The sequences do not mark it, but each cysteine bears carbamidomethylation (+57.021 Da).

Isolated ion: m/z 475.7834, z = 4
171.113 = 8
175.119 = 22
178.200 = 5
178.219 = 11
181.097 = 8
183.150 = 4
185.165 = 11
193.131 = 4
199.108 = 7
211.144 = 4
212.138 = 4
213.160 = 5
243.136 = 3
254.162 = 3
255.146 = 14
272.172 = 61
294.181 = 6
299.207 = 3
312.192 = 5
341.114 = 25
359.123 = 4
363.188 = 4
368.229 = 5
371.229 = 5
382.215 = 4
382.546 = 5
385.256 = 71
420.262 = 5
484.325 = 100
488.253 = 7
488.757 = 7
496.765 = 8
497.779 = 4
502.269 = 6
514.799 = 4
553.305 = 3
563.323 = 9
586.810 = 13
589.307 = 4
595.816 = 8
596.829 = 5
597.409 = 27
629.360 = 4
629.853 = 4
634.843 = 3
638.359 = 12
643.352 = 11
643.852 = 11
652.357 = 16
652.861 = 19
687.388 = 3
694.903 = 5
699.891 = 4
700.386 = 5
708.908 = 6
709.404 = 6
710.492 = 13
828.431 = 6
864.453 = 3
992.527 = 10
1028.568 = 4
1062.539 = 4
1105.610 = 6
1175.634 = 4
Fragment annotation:
484.325,y4
385.256,y3
272.172,y2
597.409,y5
175.119,y1
652.861,b11^2 isotope
652.357,b11^2
255.146,y2-NH3
710.492,y6
586.810,b10-H2O^2
185.165,internal LV-CO
643.852,b11-H2O^2 isotope
643.352,b11-H2O^2
992.527,b8
181.097,internal PT-H2O
496.765,b8^2
595.816,b10^2
171.113,internal PT-CO
199.108,internal PT
488.757,b8-NH3^2 isotope
488.253,b8-NH3^2
294.181,internal PTL-H2O
502.269,b4
371.229,b3
213.160,internal LV
312.192,internal PTL
368.229,y3-NH3
700.386,b12-NH3^2
183.150,internal LP-CO
193.131,y3^2
699.891,b12-H2O^2
589.307,b5
211.144,internal LP
254.162,y2-H2O
299.207,y5^2
243.136,internal LE
Top candidate: KLEMSKFQPTLLVLPR (confident, 99%)
Modifications: none
Theoretical neutral mass: 1899.1016 Da
Error: +1.5 ppm
Backbone bonds with an ion: 10 of 15
Order taken from the database: K1-E3, K6-Q8, P9-T10

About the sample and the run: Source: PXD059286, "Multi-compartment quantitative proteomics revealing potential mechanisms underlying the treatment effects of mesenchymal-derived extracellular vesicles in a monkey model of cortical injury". Sample from Macaca mulatta. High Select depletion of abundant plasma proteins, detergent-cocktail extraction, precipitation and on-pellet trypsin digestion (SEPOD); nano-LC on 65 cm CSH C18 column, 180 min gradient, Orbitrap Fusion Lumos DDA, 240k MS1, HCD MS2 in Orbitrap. Experimental condition: material: depleted plasma; health: cortical injury of primary motor cortex; time: 14 days after injury (before second infusion). Proteins were digested with trypsin. The fragmentation method was HCD, and the measurements were made on Orbitrap Fusion Lumos.